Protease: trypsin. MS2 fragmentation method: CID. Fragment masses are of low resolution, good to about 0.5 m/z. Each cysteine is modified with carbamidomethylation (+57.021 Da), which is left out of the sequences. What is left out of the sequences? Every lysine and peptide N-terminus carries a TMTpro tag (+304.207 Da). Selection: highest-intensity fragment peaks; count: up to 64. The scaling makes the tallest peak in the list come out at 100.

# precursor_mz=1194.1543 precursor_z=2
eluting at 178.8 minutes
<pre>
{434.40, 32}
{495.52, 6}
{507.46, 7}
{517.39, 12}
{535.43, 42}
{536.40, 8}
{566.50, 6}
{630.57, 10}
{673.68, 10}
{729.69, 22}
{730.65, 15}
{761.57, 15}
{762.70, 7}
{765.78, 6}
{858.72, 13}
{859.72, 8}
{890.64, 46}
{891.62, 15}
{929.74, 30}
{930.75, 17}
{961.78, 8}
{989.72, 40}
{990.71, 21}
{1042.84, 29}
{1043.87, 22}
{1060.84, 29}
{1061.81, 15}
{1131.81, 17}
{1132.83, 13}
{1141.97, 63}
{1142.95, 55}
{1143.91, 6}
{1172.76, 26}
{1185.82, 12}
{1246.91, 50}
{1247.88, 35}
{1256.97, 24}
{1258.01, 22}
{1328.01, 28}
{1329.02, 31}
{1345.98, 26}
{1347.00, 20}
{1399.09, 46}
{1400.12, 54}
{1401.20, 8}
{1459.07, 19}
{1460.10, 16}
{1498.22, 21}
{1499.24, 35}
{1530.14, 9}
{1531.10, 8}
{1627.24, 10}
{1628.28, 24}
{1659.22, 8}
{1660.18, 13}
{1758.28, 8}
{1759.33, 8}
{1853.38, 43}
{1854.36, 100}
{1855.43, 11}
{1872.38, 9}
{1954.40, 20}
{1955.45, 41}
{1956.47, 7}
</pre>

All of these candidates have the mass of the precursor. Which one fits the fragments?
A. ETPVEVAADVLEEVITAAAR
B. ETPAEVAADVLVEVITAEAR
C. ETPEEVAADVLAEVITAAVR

Candidate C.

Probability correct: 0.99
Annotation: 434.40 b1 | 507.46 a2 | 517.39 b2-H2O or y5 | 535.43 b2 | 536.40 b2 iso1 | 630.57 y6 | 729.69 y7 | 761.57 b4 | 762.70 b4 iso1 | 858.72 y8 | 859.72 y8 iso1 | 890.64 b5 | 891.62 b5 iso1 | 929.74 y9 | 930.75 y9 iso1 | 961.78 a6 | 989.72 b6 | 990.71 b6 iso1 | 1042.84 y10 | 1043.87 y10 iso1 | 1060.84 b7 | 1061.81 b7 iso1 | 1131.81 b8 | 1132.83 b8 iso1 | 1141.97 y11 | 1142.95 y11 iso1 | 1246.91 b9 | 1247.88 b9 iso1 | 1256.97 y12 | 1258.01 y12 iso1 | 1328.01 y13 | 1345.98 b10 | 1347.00 b10 iso1 | 1399.09 y14 | 1459.07 b11 | 1460.10 b11 iso1 | 1498.22 y15 | 1530.14 b12 | 1531.10 b12 iso1 | 1627.24 y16 | 1659.22 b13 | 1758.28 b14 | 1759.33 b14 iso1 | 1853.38 y18 | 1954.40 y19 or b16-H2O